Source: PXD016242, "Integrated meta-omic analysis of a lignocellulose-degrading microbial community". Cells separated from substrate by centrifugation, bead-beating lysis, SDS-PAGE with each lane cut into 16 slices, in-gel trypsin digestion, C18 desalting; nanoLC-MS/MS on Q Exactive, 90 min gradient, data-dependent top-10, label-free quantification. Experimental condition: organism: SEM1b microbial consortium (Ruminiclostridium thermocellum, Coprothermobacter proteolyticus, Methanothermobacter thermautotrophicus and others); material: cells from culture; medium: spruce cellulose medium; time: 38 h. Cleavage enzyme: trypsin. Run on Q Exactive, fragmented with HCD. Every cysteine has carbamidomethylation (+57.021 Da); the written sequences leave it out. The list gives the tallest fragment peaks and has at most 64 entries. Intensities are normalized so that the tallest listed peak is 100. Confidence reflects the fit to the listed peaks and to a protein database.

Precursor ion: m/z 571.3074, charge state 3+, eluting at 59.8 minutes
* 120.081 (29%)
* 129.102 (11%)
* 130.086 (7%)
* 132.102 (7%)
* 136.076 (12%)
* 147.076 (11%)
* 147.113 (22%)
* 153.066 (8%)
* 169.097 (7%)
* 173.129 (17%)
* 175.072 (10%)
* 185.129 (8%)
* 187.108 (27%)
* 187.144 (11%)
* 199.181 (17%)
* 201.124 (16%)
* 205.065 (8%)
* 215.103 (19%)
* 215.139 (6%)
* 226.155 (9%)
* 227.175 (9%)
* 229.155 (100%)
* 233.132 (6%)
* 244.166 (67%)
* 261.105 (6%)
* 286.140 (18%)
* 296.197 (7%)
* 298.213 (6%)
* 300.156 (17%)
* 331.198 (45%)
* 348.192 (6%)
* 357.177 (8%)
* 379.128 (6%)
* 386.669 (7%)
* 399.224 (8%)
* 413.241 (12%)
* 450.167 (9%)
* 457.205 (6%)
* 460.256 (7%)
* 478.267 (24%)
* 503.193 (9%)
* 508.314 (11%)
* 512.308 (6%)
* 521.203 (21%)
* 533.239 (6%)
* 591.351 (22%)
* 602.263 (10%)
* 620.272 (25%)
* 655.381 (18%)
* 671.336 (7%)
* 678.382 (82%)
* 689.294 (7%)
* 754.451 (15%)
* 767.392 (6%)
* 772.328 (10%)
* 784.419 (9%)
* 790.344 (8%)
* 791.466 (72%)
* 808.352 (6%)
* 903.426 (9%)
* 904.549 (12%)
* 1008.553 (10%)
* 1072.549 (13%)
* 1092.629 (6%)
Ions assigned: 147.113 (y1), 244.166 (y2), 331.198 (y3), 478.267 (y4), 591.351 (y5), 678.382 (y6), 791.466 (y7), 904.549 (y8), 1092.629 (y10), 175.072 (b2), 379.128 (b4), 450.167 (b5), 521.203 (b6), 620.272 (b7), 808.352 (b9), 129.102 (y1-H2O), 130.086 (y1-NH3), 226.155 (y2-H2O), 460.256 (y4-H2O), 457.205 (b6-CH4SO), 503.193 (b6-H2O), 602.263 (b7-H2O), 689.294 (b8-H2O), 790.344 (b9-H2O), 903.426 (b10-H2O), 147.076 (a2), 169.097 (internal VS-H2O), 173.129 (internal LS-CO), 187.108 (internal VS), 187.144 (internal TI-CO), 199.181 (internal IL-CO), 201.124 (internal LS), 205.065 (internal GM(ox)), 215.139 (internal TI), 227.175 (internal IL), 348.192 (internal SLF), 120.081 (Imm-F)
Peptide call: SSGM(ox)AAVSTILSLFSPK
Confidence: 0.99
Modified residues: oxidation on M4
Formula: C75H126N18O25S
Precursor mass error: +8.3 ppm
Bond coverage: 13 of 16
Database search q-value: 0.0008
Neutral mass: 1710.900 Da
Residues whose order the peaks leave open: G3-M4, S8-T9